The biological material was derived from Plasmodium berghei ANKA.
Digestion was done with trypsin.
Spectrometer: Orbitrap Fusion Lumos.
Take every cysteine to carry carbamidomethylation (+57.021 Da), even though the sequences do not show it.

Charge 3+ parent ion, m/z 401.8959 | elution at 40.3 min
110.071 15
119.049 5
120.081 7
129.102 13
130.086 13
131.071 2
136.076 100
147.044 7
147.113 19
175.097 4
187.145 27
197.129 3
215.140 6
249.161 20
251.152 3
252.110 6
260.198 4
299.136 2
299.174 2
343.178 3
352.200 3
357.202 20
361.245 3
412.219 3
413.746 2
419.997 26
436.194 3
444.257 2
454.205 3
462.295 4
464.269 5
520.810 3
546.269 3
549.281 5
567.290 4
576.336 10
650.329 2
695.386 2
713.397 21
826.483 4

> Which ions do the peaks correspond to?
147.113 (y1), 260.198 (y2), 361.245 (y3), 462.295 (y4), 576.336 (y5), 713.397 (y6), 357.202 (y6²⁺), 826.483 (y7), 413.746 (y7²⁺), 464.269 (y8²⁺), 520.810 (y9²⁺), 129.102 (y1-H2O), 130.086 (y1-NH3), 695.386 (y6-H2O), 249.161 (a2), 187.145 (int LT-CO), 197.129 (int LT-H2O), 215.140 (int LT), 251.152 (int IH), 252.110 (int HN), 352.200 (int TIH), 454.205 (int HNTT), 110.071 (imm(H)), 136.076 (imm(Y))

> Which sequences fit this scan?
YLTIHNTTLK [99%]

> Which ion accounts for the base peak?
m/z 136.076 is labelled imm(Y), which refers to the immonium ion of tyrosine.

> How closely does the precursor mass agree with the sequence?
The theoretical m/z is 401.8959, which gives an error of 0.0 ppm.

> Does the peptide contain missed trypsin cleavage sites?
No missed sites.